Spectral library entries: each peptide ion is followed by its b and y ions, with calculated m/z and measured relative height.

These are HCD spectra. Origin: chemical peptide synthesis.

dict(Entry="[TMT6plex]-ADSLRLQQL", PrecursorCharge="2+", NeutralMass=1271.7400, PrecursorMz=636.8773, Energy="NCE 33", ions=[(132.1019, 40, "y1"), (260.1605, 200, "y2"), (301.2073, 200, "b1"), (386.7294, 240, "b5^2"), (416.2343, 999, "b2"), (443.2714, 120, "b6^2"), (503.2663, 200, "b3"), (507.3007, 360, "b7^2"), (571.3300, 679, "b8^2"), (616.3503, 240, "b4"), (770.4883, 40, "y6"), (772.4515, 80, "b5"), (857.5203, 879, "y7"), (972.5472, 200, "y8"), (1013.5941, 40, "b7")])

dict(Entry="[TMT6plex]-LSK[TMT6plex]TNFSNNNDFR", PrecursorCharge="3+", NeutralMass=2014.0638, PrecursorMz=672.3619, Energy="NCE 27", ions=[(175.1190, 110, "y1"), (322.1874, 879, "y2"), (343.2543, 40, "b1"), (394.2757, 30, "b3^2"), (444.7996, 30, "b4^2"), (501.8210, 80, "b5^2"), (575.3552, 60, "b6^2"), (618.8713, 40, "b7^2"), (675.8927, 30, "b8^2"), (732.9142, 20, "b9^2"), (779.3431, 10, "y6"), (789.9357, 30, "b10^2"), (836.9156, 80, "y12^2"), (847.4491, 999, "b11^2"), (866.3751, 30, "y7"), (920.9833, 60, "b12^2"), (1013.4435, 20, "y8"), (1127.4865, 10, "y9")])

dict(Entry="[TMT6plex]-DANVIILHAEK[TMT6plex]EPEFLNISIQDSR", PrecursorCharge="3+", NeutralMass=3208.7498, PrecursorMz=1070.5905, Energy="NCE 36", ions=[(175.1190, 140, "y1"), (262.1510, 999, "y2"), (345.1971, 260, "b1"), (377.1779, 60, "y3"), (416.2343, 130, "b2"), (505.2365, 60, "y4"), (530.2772, 390, "b3"), (553.3320, 60, "b8^2"), (588.8505, 60, "b9^2"), (618.3206, 50, "y5"), (629.3456, 549, "b4"), (653.3718, 40, "b10^2"), (705.3526, 150, "y6"), (742.4297, 659, "b5"), (818.4366, 90, "y7"), (832.0008, 250, "b11^2"), (855.5137, 609, "b6"), (896.5221, 529, "b12^2"), (932.4796, 120, "y8"), (945.0485, 20, "b13^2"), (953.0176, 130, "y14^2"), (968.5978, 519, "b7"), (1009.5698, 130, "b14^2"), (1017.5389, 130, "y15^2"), (1045.5636, 110, "y9"), (1053.0575, 210, "y16^2"), (1083.1040, 80, "b15^2"), (1105.6567, 150, "b8"), (1121.5869, 260, "y17^2"), (1139.6460, 70, "b16^2"), (1176.6938, 80, "b9"), (1178.1289, 150, "y18^2"), (1192.6321, 150, "y10"), (1196.6675, 140, "b17^2"), (1234.6710, 110, "y19^2"), (1253.2095, 60, "b18^2"), (1291.2130, 100, "y20^2"), (1296.7255, 30, "b19^2"), (1305.7365, 80, "b10"), (1321.6747, 40, "y11"), (1340.7472, 30, "y21^2"), (1397.7687, 30, "y22^2"), (1418.7274, 609, "y12"), (1433.2872, 40, "y23^2"), (1474.8103, 70, "b22^2"), (1518.3263, 60, "b23^2"), (1547.7700, 110, "y13"), (1905.0280, 20, "y14")])

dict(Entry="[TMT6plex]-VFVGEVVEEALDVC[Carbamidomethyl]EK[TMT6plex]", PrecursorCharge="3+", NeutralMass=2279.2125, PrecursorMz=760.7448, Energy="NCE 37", ions=[(329.2386, 40, "b1"), (333.1781, 20, "y3^2"), (376.2757, 330, "y1"), (476.3070, 50, "b2"), (505.3183, 170, "y2"), (575.3754, 80, "b3"), (632.3969, 70, "b4"), (665.3490, 430, "y3"), (761.4395, 999, "b5"), (764.4174, 160, "y4"), (860.5079, 500, "b6"), (879.4443, 270, "y5"), (959.5764, 230, "b7"), (992.5284, 90, "y6"), (1063.5656, 50, "y7"), (1088.6189, 70, "b8"), (1192.6082, 20, "y8"), (1217.6615, 40, "b9"), (1288.6986, 30, "b10")])

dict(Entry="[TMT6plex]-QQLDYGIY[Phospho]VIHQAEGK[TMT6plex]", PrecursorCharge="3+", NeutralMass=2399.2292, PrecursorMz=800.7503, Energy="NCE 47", ions=[(358.2288, 529, "b1"), (376.2757, 539, "y1"), (433.2972, 529, "y2"), (449.7508, 40, "y6^2"), (486.2874, 539, "b2"), (562.3398, 320, "y3"), (599.3714, 230, "b3"), (633.3769, 490, "y4"), (714.3984, 999, "b4"), (761.4355, 210, "y5"), (877.4617, 240, "b5"), (898.4944, 90, "y6"), (934.4832, 769, "b6"), (1011.5784, 30, "y7"), (1047.5673, 250, "b7"), (1290.5969, 80, "b8")])

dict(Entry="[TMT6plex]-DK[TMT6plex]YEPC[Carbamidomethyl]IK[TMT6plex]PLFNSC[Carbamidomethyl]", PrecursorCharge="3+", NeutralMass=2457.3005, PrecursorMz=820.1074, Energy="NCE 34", ions=[(179.0485, 410, "y1"), (266.0805, 350, "y2"), (345.1971, 230, "b1"), (351.7312, 100, "b2^2"), (380.1234, 50, "y3"), (433.2628, 180, "b3^2"), (497.7841, 999, "b4^2"), (527.1918, 60, "y4"), (546.3105, 130, "b5^2"), (626.3258, 350, "b6^2"), (682.8679, 110, "b7^2"), (702.4550, 80, "b2"), (732.8807, 30, "y10^2"), (737.3287, 220, "y6"), (861.4968, 569, "b8^2"), (865.5184, 80, "b3"), (910.0232, 20, "b9^2"), (966.5652, 160, "b10^2"), (994.5610, 250, "b4"), (1040.0995, 50, "b11^2"), (1057.5626, 40, "y13^2"), (1094.5865, 100, "y7"), (1097.1208, 70, "b12^2"), (1140.6370, 10, "b13^2"), (1251.6444, 40, "b6"), (1364.7284, 70, "b7"), (1464.7540, 80, "y10")])

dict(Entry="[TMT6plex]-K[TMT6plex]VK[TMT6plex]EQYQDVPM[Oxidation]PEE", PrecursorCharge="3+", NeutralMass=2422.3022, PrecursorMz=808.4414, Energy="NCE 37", ions=[(277.1030, 40, "y2"), (374.1558, 320, "y3"), (522.3809, 20, "b3^2"), (586.9022, 60, "b4^2"), (587.4281, 60, "b1"), (618.2440, 20, "y5"), (650.9315, 80, "b5^2"), (686.4965, 10, "b2"), (732.4631, 50, "b6^2"), (796.4924, 90, "b7^2"), (854.0059, 999, "b8^2"), (903.5400, 130, "b9^2"), (952.0665, 40, "b10^2")])

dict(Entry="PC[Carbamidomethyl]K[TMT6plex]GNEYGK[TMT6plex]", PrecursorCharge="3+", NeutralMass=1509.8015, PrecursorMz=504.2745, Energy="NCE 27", ions=[(258.0907, 160, "b2"), (298.6839, 50, "y3^2"), (308.1779, 200, "b3^2"), (336.6887, 230, "b4^2"), (376.2757, 180, "y1"), (393.7101, 390, "b5^2"), (433.2972, 999, "y2"), (458.2314, 789, "b6^2"), (539.7631, 250, "b7^2"), (596.3605, 899, "y3"), (627.3663, 609, "y7^2"), (707.3817, 400, "y8^2"), (725.4031, 320, "y4"), (839.4460, 80, "y5"), (896.4675, 90, "y6")])

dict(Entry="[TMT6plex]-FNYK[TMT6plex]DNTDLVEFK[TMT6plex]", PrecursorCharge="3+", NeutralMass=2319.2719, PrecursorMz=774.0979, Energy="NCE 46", ions=[(376.2757, 799, "y1"), (377.2386, 480, "b1"), (490.2867, 40, "y6^2"), (491.2816, 669, "b2"), (506.3050, 60, "b4^2"), (523.3442, 699, "y2"), (563.8185, 400, "b5^2"), (620.8400, 90, "b6^2"), (652.3867, 440, "y3"), (654.3448, 280, "b3"), (655.3455, 70, "y9^2"), (671.3638, 280, "b7^2"), (728.8773, 999, "b8^2"), (751.4551, 230, "y4"), (785.4193, 60, "b9^2"), (864.5392, 150, "y5"), (972.5276, 90, "y12^2"), (979.5662, 70, "y6"), (1126.6298, 80, "b5"), (1194.6567, 40, "y8"), (1456.7473, 60, "b8")])

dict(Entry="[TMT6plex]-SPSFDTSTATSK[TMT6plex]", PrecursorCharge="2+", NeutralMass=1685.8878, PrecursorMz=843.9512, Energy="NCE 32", ions=[(317.2022, 999, "b1"), (376.2757, 250, "y1"), (414.2550, 20, "b2"), (463.3078, 270, "y2"), (501.2870, 100, "b3"), (564.3555, 310, "y3"), (635.3926, 230, "y4"), (648.3555, 100, "b4"), (685.8537, 200, "y11^2"), (736.4402, 190, "y5"), (763.3824, 669, "b5"), (823.4723, 220, "y6"), (864.4301, 90, "b6"), (924.5200, 609, "y7"), (951.4621, 80, "b7"), (1039.5469, 180, "y8"), (1052.5098, 80, "b8"), (1123.5469, 100, "b9"), (1186.6154, 80, "y9"), (1224.5946, 70, "b10"), (1273.6473, 70, "y10"), (1311.6266, 50, "b11"), (1370.7001, 639, "y11")])

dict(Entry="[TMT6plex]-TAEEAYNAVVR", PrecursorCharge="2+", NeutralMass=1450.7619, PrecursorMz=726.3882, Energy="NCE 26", ions=[(175.1190, 999, "y1"), (274.1874, 100, "y2"), (331.2179, 509, "b1"), (373.2558, 50, "y3"), (402.2550, 270, "b2"), (444.2929, 60, "y4"), (531.2976, 450, "b3"), (558.3358, 80, "y5"), (660.3402, 529, "b4"), (721.3992, 160, "y6"), (731.3773, 490, "b5"), (792.4363, 509, "y7"), (894.4406, 260, "b6"), (921.4789, 410, "y8"), (1008.4836, 200, "b7"), (1050.5215, 290, "y9"), (1079.5206, 400, "b8"), (1121.5586, 529, "y10"), (1178.5891, 380, "b9"), (1277.6575, 370, "b10")])

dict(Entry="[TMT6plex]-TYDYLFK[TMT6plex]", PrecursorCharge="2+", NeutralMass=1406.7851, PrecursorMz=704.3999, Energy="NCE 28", ions=[(331.2179, 260, "b1"), (376.2757, 350, "y1"), (494.2812, 80, "b2"), (523.3442, 280, "y2"), (609.3082, 999, "b3"), (636.4282, 180, "y3"), (772.3715, 150, "b4"), (799.4915, 869, "y4"), (885.4556, 230, "b5"), (914.5185, 130, "y5"), (1032.5239, 110, "b6"), (1077.5818, 220, "y6")])

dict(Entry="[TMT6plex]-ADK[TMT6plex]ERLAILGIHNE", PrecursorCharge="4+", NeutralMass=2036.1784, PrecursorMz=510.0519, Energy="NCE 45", ions=[(148.0604, 160, "y1"), (262.1034, 150, "y2"), (301.2073, 100, "b1"), (353.5501, 150, "b5^3"), (387.2497, 130, "b3^2"), (391.2448, 60, "b6^3"), (399.1623, 100, "y3"), (414.9239, 300, "b7^3"), (416.2343, 220, "b2"), (451.7710, 130, "b4^2"), (452.6186, 270, "b8^3"), (490.3132, 210, "b9^3"), (509.3204, 989, "b10^3"), (529.8216, 100, "b5^2"), (547.0151, 110, "b11^3"), (586.3636, 110, "b6^2"), (621.8821, 440, "b7^2"), (678.4242, 410, "b8^2"), (734.9662, 240, "b9^2"), (763.4769, 999, "b10^2"), (902.5347, 20, "b4")])